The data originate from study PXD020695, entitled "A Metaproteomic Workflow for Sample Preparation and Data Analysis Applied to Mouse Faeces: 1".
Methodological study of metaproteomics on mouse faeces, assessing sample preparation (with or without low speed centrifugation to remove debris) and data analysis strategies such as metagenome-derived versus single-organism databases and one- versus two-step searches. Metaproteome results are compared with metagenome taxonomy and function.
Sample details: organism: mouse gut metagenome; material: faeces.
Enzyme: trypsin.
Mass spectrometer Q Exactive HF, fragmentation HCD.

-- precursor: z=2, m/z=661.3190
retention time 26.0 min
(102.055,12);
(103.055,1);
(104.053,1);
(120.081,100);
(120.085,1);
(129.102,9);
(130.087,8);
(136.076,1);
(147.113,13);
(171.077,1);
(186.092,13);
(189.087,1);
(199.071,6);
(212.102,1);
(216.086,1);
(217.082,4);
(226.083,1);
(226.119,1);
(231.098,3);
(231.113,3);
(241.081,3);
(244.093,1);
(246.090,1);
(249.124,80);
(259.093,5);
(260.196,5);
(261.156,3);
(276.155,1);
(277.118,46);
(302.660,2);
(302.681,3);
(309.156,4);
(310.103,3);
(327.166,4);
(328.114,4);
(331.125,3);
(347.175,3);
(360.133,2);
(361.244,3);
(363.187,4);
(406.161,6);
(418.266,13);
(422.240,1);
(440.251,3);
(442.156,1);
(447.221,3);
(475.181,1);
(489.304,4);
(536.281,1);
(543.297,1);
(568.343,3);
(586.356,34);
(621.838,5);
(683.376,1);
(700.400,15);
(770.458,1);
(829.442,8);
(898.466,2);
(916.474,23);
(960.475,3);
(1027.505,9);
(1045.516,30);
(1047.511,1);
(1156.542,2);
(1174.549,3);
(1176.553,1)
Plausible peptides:
1) FEESENPAGTIK | almost certain
Modified residues: none | Calculated mass: 1320.6198 Da | Bond coverage: 11 of 11 | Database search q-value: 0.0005 | Order not shown by the fragments: none
Annotated peaks: E immonium 102.055, F immonium 120.081, y1-H2O+ 129.102, y1-NH3+ 130.087, y1+ 147.113, internal ES-CO 189.087, internal ES-H2O 199.071, internal NP 212.102, internal ES 217.082, internal EN-H2O 226.083, internal PAG 226.119, internal EE-CO 231.098, internal EE-H2O 241.081, internal EN 244.093, a2+ 249.124, internal EE 259.093, y2+ 260.196, b2+ 277.118, internal PAGT 327.166, internal SEN 331.125, y3+ 361.244, b3+ 406.161, y4+ 418.266, internal PAGTI 440.251, b4-H2O+ 475.181, y5+ 489.304, y6-H2O+ 568.343, y6+ 586.356, y7-NH3+ 683.376, y7+ 700.400, y8+ 829.442, y9-H2O+ 898.466, y9+ 916.474, y10-H2O+ 1027.505, y10+ 1045.516, y11-H2O+ 1156.542, y11+ 1174.549